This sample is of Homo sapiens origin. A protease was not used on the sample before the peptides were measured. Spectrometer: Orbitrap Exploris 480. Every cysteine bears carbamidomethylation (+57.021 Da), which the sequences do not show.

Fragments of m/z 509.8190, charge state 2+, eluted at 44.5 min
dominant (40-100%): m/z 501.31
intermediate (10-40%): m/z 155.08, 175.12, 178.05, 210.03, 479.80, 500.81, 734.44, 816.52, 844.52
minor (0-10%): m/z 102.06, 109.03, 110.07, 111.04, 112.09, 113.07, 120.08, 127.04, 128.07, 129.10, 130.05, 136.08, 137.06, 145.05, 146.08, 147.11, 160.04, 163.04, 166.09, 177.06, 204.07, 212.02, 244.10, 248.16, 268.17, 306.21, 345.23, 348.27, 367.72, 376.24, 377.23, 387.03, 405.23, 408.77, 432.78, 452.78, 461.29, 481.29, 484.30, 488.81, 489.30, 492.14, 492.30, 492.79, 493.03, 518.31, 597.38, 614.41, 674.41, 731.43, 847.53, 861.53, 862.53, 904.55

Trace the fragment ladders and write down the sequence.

A neutral mass of 1017.623 Da follows from the precursor at m/z 509.8190 with charge 2+.

y ladder from the C-terminus, baseline water + proton = 19.018:
y1 175.12: +156.10 = R
y3 345.23: +170.11 = a gap, perhaps A + V, or G + L/I
y5 614.41: +269.18 = a gap, perhaps L/I + R
Delta (MH+ - last y): 404.22 = an open gap

b-ion ladder, read starting at the N-terminus, from a single proton (1.007):
b2 155.08: +154.07 = a gap, perhaps G + P
b3 268.17: +113.09 = L/I
b4 405.23: +137.06 = H
b5 518.31: +113.08 = L/I
b6 674.41: +156.10 = R
b7 731.43: +57.02 = G
b8 844.52: +113.09 = L/I
From the final b ion to the whole peptide (MH+ minus water): 156.10 = R

From these steps alone: [154.07]LHLRGLR. Each L may be isoleucine.

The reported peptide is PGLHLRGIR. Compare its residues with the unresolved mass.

154.07 = PG (calculated 154.074)
Whole peptide: calculated 1017.620 Da, measured 1017.623.

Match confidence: confident
Explained peaks: y1 175.12, y3 345.23, y5 614.41, y6++ 376.24, y7++ 432.78, y8++ 461.29, b2 155.08, b3 268.17, b4 405.23, b5 518.31, b6 674.41, b7 731.43, b8 844.52, y4-NH3 484.30, y5-NH3 597.38, y6-NH3 734.44, y6-NH3++ 367.72, y7-NH3 847.53, y8-NH3 904.55, y8-NH3++ 452.78, a4 377.23, a8 816.52, prec-H2O++ 500.81, prec-NH3++ 501.31, imm(H) 110.07, imm(R-NH3) 112.09